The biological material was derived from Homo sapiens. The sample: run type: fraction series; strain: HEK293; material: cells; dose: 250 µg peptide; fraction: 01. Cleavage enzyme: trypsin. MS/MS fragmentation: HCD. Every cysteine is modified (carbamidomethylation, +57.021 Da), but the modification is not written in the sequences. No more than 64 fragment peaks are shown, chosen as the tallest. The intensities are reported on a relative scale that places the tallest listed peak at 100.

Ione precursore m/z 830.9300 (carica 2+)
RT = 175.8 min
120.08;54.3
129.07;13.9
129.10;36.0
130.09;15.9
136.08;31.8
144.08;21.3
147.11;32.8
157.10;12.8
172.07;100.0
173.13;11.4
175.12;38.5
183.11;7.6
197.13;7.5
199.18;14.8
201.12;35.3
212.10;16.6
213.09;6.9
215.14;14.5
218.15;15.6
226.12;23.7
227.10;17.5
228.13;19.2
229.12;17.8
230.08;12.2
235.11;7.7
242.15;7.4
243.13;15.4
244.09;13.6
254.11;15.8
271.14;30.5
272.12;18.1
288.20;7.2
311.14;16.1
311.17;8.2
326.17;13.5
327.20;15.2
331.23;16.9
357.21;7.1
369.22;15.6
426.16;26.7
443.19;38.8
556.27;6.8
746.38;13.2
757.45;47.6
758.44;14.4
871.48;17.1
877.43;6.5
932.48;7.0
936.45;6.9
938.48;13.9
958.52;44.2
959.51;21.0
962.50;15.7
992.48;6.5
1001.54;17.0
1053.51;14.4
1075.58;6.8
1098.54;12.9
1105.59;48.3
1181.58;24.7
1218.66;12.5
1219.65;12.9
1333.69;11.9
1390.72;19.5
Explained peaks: 120.08 (imm. F), 129.10 (y(1)-H2O), 130.09 (y(1)-NH3), 144.08 (a(1)), 147.11 (y(1)), 157.10 (internal-VG), 172.07 (b(1)), 201.12 (y(2)-NH3), 212.10 (internal-NP), 218.15 (y(2)), 227.10 (internal-PE), 229.12 (internal-DI), 235.11 (internal-FS), 254.11 (b(2)-NH3), 271.14 (b(2)), 272.12 (internal-VGD), 311.14 (b(3)-NH3), 331.23 (y(3)), 426.16 (b(4)-NH3), 443.19 (b(4)), 556.27 (b(5)), 757.45 (y(7)), 871.48 (y(8)), 958.52 (y(9)), 1105.59 (y(10)), 1218.66 (y(11)), 1219.65 (y(11) M+1), 1333.69 (y(12)), 1390.72 (y(13))
Best candidate: (+43.01)-QVGDIFSNPETVLAK
Confidence: 0.99
Lower-ranked matches: none found
Chemical formula: C73H117N19O25; Precursor error: -0.8 ppm; Matched intensity: 61%; Taxon: Homo sapiens; Precursor neutral mass: 1659.845 Da